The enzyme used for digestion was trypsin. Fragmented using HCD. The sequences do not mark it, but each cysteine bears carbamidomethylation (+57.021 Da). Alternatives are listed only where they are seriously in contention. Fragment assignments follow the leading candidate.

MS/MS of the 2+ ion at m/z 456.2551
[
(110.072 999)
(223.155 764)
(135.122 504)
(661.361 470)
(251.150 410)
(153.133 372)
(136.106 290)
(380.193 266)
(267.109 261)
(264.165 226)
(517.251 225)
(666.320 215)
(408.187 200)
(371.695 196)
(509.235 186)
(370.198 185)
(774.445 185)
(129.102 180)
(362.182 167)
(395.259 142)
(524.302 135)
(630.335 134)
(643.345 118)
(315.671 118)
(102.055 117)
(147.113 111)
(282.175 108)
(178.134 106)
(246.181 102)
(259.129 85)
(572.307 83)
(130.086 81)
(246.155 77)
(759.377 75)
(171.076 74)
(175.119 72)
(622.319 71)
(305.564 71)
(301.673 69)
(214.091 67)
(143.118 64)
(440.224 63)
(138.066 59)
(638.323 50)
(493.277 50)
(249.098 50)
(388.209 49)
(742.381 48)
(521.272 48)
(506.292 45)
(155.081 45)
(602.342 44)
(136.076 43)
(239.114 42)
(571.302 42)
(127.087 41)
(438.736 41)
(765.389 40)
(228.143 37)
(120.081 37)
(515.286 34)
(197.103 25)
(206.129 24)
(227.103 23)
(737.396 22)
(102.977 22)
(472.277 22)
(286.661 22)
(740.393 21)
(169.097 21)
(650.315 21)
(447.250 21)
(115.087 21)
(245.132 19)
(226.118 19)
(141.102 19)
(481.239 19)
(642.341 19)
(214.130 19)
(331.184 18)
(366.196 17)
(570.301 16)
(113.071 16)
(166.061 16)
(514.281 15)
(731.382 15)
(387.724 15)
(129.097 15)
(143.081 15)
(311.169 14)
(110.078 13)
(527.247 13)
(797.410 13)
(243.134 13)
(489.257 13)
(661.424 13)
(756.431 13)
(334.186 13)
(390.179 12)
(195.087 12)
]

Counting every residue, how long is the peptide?
It has 7 residues.

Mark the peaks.
y1 +K[+6.0201] 153.133; y2 +E 282.175; y3 +L 395.259; y4 +E 524.302; y5 +H 661.361; y5++ 331.184; y6 +I 774.445; y6++ 387.724; b2 +HI 251.150; b3 +H 388.209; b4 +E 517.251; b4++ 259.129; b5 +L 630.335; b5++ 315.671; b6 +E 759.377; b6++ 380.193; y1-H2O 135.122; y1-NH3 136.106; y2-H2O 264.165; y4-H2O 506.292; y5-H2O 643.345; y6-H2O 756.431; b3-H2O 370.198; a2 223.155; a4 489.257; a5 602.342; a6 731.382; precursor-H2O++ 447.250; internal-HE-CO 239.114; internal-EL 243.134; internal-HE-H2O 249.098; internal-HE 267.109; internal-IHEL 493.277; internal-HELE 509.235; imm E 102.055; imm H 110.072

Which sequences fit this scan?
HIHELEK[+6.0201] 99%

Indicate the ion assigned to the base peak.
Assignment for m/z 110.072: imm H, i.e. the immonium ion of histidine.